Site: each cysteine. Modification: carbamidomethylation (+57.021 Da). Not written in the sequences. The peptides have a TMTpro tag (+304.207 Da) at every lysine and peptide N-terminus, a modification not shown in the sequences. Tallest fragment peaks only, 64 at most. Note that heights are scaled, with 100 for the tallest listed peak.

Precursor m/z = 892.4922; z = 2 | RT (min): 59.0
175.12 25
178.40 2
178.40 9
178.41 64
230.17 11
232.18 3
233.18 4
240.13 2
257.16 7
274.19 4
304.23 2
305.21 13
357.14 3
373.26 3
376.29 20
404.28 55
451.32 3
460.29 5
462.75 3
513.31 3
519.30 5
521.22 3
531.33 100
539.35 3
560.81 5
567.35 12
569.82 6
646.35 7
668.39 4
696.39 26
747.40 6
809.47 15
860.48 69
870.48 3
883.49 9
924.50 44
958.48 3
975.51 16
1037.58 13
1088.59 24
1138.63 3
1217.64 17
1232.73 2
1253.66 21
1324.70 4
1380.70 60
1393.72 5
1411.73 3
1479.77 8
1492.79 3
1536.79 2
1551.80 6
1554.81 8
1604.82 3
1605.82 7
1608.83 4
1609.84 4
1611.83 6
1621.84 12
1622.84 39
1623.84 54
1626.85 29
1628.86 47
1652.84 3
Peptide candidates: {"VYEIDITDASVVR": "99%"}
Modified residues: only the fixed ones
Chemical formula: C73[13C]7H131N17[15N]2O26
Mass error: +0.6 ppm
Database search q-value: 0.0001
Source protein: WD repeat-containing protein 70 (WDR70, Q9NW82)
Residues: 464-476
Neutral mass: 1782.970 Da
Stretches of unproven order: none
Peak annotations: y1+ (175.12), y2+ (274.19), y3+ (373.26), y4+ (460.29), y5+ (531.33), y6+ (646.35), y7+ (747.40), y8+ (860.48), y9+ (975.51), y10+ (1088.59), y11+ (1217.64), y12+ (1380.70), b1+ (404.28), b2+ (567.35), b3+ (696.39), b4+ (809.47), b5+ (924.50), b6+ (1037.58), b7+ (1138.63), b8+ (1253.66), b9+ (1324.70), b10+ (1411.73), y2-NH3+ (257.16), y5-H2O+ (513.31), y9-NH3+ (958.48), b10-H2O+ (1393.72), b11-H2O+ (1492.79), a1+ (376.29), a2+ (539.35), a3+ (668.39), parent-H2O++ (883.49), int YEID (521.22), whole tag (305.21)

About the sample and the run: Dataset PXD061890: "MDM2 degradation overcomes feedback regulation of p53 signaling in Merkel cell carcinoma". The sample is from Homo sapiens. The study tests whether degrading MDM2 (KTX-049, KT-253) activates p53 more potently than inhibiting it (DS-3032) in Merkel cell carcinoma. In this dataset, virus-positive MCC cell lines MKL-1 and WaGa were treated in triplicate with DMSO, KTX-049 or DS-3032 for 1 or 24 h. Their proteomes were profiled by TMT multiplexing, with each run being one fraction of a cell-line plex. Protein digestion was performed with trypsin. These are HCD spectra acquired on Orbitrap Fusion Lumos.